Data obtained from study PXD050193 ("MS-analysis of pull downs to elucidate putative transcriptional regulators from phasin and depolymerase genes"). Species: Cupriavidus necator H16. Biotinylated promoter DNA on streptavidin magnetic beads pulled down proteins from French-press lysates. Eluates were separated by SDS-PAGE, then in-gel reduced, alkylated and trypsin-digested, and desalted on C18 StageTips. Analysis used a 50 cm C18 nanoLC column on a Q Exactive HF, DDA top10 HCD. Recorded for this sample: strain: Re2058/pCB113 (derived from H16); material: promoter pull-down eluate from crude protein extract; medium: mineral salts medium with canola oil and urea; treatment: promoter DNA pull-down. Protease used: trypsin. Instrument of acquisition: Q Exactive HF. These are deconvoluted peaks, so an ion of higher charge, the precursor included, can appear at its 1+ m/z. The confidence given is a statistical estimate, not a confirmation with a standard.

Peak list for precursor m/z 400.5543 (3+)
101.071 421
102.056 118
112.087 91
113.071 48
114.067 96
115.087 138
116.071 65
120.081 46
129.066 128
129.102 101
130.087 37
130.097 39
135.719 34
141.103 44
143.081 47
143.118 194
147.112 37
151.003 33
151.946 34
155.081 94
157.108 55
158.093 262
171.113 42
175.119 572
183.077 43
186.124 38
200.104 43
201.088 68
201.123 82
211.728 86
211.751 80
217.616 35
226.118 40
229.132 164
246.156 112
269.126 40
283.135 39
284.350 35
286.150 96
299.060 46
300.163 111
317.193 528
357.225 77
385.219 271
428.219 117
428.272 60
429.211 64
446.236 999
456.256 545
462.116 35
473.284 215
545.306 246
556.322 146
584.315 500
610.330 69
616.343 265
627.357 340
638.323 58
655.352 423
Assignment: REVAQAVEAAR [0.99]
Theoretical neutral mass: 1198.6418 Da; Bonds covered: 9 of 10; Taxon: Cupriavidus necator; Residues whose order the peaks leave open: R1-E2
Ions assigned: 101.071: imm(Q), 102.056: imm(E), 112.087: imm(R-NH3), 115.087: internal AA-CO, 143.081: internal AA, 143.118: internal VA-CO, 157.108: y(1)-H2O, 158.093: y(1)-NH3, 171.113: internal VA, 175.119: y(1), 183.077: internal EA-H2O, 200.104: internal AQ, 201.088: internal EA, 229.132: y(2)-NH3, 246.156: y(2), 269.126: b(2)-NH3, 286.150: b(2), 300.163: y(3)-NH3, 317.193: y(3), 357.225: a(3), 385.219: b(3), 429.211: y(4)-NH3, 446.236: y(4), 456.256: b(4), 545.306: y(5), 556.322: a(5), 584.315: b(5), 616.343: y(6), 627.357: a(6), 638.323: b(6)-NH3, 655.352: b(6)